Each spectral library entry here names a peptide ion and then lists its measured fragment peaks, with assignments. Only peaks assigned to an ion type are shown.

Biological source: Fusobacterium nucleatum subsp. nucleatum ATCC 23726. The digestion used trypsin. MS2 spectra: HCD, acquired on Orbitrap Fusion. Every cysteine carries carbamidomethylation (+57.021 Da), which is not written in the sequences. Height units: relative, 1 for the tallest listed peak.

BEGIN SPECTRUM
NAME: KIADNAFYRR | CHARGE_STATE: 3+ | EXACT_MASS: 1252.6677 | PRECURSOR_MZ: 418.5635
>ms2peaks
120.081	0.214 immonium F
136.076	0.172 immonium Y
157.109	0.109 y1-18
158.093	0.192 y1-17
175.119	1.000 y1
301.115	0.178 internal-ADN
314.194	0.081 y2-17
356.699	0.117 y5^2
405.207	0.115 y6-17^2
413.720	0.993 y6^2
471.234	0.123 y7^2
477.258	0.329 y3-17
506.752	0.561 y8^2
563.295	0.435 y9^2
624.326	0.349 y4-17
641.353	0.092 y4
695.363	0.159 y5-17
809.406	0.175 y6-17
924.435	0.134 y7-17
995.471	0.174 y8-17
END SPECTRUM
Confidence in the match: 0.99

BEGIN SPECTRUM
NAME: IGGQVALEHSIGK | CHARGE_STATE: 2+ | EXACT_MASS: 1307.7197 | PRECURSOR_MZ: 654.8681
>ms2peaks
129.102	1.000 y1-18
130.086	0.406 y1-17
147.113	0.750 y1
171.113	0.430 b2
204.135	0.633 y2
228.135	0.206 b3
243.109	0.585 internal-GGQ
342.178	0.225 internal-GGQV
356.194	0.362 b4
404.251	0.317 y4
541.311	0.504 y5
670.354	0.324 y6
783.438	0.395 y7
854.475	1.000 y8
953.544	0.479 y9
1195.646	0.202 y12
END SPECTRUM
Confidence in the match: 0.99

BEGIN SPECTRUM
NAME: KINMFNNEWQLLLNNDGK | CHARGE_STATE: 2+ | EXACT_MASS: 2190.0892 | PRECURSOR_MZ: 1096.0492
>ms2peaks
159.092	0.373 immonium W
204.135	0.613 y2
319.162	0.396 y3
339.203	0.300 b3-17
433.206	0.603 y4
530.222	0.306 y5-17
547.248	1.000 y5
643.305	0.254 y6-17
660.333	0.795 y6
773.416	0.447 y7
886.502	0.252 y8
991.471	0.294 b8
1200.641	0.197 y10
END SPECTRUM
Confidence in the match: 0.99

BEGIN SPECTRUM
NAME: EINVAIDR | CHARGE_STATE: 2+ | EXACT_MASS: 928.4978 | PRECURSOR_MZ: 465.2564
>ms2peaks
102.055	0.177 a1
158.093	0.104 y1-17
175.119	0.965 y1
215.140	1.000 a2
225.124	0.252 b2-18
243.135	0.113 b2
273.120	0.325 y2-17
285.157	0.239 internal-NVA
290.147	0.181 y2
300.156	0.215 internal-AID
339.167	0.404 b3-18
357.178	0.093 b3
386.205	0.093 y3-17
403.231	0.313 y3
474.269	0.994 y4
573.337	0.258 y5
670.355	0.141 y6-17
687.380	0.526 y6
END SPECTRUM
Confidence in the match: 0.99